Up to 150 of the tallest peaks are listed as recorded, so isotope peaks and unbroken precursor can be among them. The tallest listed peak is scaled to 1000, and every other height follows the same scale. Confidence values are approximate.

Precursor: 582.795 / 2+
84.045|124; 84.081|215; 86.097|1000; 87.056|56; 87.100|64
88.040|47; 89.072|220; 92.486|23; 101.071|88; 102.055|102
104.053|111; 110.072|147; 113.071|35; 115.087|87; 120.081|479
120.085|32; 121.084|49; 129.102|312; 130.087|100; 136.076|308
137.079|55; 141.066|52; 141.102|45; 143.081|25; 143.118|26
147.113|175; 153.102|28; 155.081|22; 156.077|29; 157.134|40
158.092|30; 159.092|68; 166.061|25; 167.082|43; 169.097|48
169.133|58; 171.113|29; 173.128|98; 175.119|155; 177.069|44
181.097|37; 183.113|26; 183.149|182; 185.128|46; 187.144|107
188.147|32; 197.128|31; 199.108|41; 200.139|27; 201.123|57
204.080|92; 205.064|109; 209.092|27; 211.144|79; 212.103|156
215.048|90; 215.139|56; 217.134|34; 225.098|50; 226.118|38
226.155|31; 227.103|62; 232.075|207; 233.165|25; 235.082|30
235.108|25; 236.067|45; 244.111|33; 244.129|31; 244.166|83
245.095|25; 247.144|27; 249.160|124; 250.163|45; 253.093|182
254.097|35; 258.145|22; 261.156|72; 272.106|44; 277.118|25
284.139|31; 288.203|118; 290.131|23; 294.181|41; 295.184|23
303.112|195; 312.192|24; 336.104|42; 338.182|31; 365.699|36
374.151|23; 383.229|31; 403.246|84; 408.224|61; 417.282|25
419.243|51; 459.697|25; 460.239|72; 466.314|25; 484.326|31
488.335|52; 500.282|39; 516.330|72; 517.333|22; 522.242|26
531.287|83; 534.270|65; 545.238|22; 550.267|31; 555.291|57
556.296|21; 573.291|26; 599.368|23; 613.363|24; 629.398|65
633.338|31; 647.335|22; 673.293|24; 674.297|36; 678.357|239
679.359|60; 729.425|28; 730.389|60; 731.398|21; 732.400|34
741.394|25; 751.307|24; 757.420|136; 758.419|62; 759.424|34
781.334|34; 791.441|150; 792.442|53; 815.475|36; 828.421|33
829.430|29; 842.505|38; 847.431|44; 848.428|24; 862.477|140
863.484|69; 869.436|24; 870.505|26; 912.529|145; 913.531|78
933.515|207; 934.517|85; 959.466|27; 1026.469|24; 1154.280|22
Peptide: AC[Carbamidomethyl]AALFNELR
Certainty: 99%
Modified residues: carbamidomethylation on C2
Explained intensity: 35%
Bond coverage: 7 of 9
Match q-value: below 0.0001
From protein: Iron-sulfur clusters transporter ABCB7, mitochondrial (abcb7, A0A8C4EIC5)
Location: 197-206
Protein's organism: Dicentrarchus labrax
Assignments: 84.05 = E-18 immonium, 86.10 = L/I immonium, 87.06 = N immonium, 87.10 = L/I immonium M+1, 102.06 = E immonium, 120.08 = F immonium, 121.08 = F immonium M+1, 158.09 = y1-17, 175.12 = y1, 204.08 = a2, 232.08 = b2, 288.20 = y2, 303.11 = b3, 374.15 = b4, 531.29 = y4, 678.36 = y5, 679.36 = y5 M+1, 791.44 = y6, 792.44 = y6 M+1, 862.48 = y7, 863.48 = y7 M+1, 933.52 = y8, 934.52 = y8 M+1
Probable co-eluting peptide: RILTESGLPITAAENLDDAAKK/4 at m/z 582.32, with 147.11 = y1, 417.28 = y4, 484.33 = b4, 613.36 = b5, 647.34 = y6, 757.42 = b7, 870.51 = b8

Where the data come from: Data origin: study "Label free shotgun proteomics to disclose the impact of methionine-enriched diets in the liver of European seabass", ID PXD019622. The sample is from Dicentrarchus labrax. Liver protein extracted in urea/thiourea/CHAPS, 2-D cleanup, SP3 preparation, Trypsin/LysC digestion; nanoLC on 50 cm C18 EASY-Spray column coupled to Q Exactive, positive DDA top-10 HCD; TOP3 precursor-intensity label-free quantification. Conditions of this sample: material: liver; time: 85 days of feeding. The digestion used trypsin. Instrument used: Q Exactive.